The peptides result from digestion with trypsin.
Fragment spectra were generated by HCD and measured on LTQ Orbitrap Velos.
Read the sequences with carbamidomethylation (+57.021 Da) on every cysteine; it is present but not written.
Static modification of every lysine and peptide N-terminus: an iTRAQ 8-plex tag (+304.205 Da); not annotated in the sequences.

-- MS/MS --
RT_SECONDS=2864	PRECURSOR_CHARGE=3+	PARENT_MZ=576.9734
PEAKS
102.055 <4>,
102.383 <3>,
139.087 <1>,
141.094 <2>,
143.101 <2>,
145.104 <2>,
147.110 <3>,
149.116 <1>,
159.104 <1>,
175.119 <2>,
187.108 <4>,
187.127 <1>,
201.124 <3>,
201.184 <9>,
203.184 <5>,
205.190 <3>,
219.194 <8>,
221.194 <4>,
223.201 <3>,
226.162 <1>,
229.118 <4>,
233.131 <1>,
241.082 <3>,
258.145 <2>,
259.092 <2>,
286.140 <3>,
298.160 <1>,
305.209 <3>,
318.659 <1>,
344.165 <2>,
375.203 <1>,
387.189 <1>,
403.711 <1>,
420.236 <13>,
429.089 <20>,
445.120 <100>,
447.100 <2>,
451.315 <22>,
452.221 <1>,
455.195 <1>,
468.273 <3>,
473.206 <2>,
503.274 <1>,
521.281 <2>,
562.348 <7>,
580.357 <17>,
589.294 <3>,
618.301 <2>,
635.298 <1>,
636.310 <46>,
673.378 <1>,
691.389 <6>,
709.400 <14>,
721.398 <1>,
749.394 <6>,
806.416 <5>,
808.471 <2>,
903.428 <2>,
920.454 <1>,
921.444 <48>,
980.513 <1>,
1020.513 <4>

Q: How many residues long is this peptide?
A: A total of 10 residues.

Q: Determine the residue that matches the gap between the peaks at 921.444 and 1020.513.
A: That is a gap of 99.069, so it matches valine (V) (residue mass 99.068).

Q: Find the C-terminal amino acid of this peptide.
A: Lysine [K].

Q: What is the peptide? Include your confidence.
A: DTDLGDVEEK
Chance of being right: 99%

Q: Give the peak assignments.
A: 921.444 -> b6; 636.310 -> b3; 451.315 -> y1; 580.357 -> y2; 709.400 -> y3; 420.236 -> b1; 562.348 -> y2-H2O; 749.394 -> b4; 691.389 -> y3-H2O; 806.416 -> b5; 229.118 -> int. DL; 1020.513 -> b7; 102.055 -> imm E; 305.209 -> cleaved tag; 286.140 -> int. DLG; 201.124 -> int. DL-CO; 241.082 -> int. EE-H2O; 521.281 -> b2; 618.301 -> b3-H2O; 808.471 -> y4; 903.428 -> b6-H2O; 259.092 -> int. EE; 387.189 -> int. TDLG; 226.162 -> y1++; 721.398 -> a4; 503.274 -> b2-H2O; 980.513 -> y6

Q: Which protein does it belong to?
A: Sec1 family domain containing 2 (Scfd2, Q5U2R9, Rattus norvegicus), residues 488 to 497; it is shared, with other genes numbering 1.

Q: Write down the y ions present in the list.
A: y1, y2, y3, y4 and y6.

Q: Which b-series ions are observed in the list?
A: b1, b2, b3, b4, b5, b6 and b7.